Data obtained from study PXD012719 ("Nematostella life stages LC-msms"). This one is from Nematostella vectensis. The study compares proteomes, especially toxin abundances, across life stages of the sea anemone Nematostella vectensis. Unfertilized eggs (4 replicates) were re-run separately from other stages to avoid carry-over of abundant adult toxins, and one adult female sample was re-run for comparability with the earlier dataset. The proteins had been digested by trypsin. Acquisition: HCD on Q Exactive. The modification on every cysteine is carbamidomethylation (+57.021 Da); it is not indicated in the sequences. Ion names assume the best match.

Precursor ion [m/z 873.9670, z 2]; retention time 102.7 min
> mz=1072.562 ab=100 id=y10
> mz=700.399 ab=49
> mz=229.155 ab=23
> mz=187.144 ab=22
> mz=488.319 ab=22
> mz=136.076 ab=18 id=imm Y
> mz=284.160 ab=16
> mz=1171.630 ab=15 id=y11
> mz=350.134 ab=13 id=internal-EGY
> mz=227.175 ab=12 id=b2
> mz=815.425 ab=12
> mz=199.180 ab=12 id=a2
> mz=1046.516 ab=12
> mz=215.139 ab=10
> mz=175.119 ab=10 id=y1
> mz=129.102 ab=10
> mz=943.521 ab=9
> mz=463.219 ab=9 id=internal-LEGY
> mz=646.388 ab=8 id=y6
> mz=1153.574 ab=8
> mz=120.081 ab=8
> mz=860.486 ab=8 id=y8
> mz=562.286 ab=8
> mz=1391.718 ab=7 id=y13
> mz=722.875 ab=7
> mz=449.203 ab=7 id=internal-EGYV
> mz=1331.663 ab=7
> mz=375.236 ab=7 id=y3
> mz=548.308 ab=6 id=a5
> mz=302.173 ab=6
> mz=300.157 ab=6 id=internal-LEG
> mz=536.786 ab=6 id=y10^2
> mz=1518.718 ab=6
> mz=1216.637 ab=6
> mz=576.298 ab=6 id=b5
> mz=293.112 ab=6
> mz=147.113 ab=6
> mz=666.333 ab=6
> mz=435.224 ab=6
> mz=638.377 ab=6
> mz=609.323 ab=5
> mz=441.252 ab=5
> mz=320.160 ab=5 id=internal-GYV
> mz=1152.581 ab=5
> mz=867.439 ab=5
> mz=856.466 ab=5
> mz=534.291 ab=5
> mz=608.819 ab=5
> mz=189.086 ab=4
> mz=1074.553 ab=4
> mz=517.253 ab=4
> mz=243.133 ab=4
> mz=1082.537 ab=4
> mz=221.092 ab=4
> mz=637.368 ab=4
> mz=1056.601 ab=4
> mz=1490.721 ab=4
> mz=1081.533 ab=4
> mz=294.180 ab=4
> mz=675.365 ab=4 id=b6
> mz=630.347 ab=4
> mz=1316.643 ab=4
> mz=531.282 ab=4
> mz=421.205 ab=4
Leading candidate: ILEGYVPDVDATVVTR
Chance of being right: 98%
Mods: none
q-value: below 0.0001
Protein: Amidase domain-containing protein (NEMVEDRAFT_v1g114332, A7SDJ6)
Precursor neutral mass: 1745.919 Da
Order taken from the database: G4-Y5, P7-D8, V9-D10, A11-V13, V14-T15
Likely interfering peptide: STILDCLKDPDISIR, 2+, precursor 873.46. Ions: b2 189.086 | b3 302.173 | y4 488.319 | y6 700.399 | y7 815.425 | y8 943.521 | b9 1046.516 | y9 1056.601 | y10 1216.637 | y11 1331.663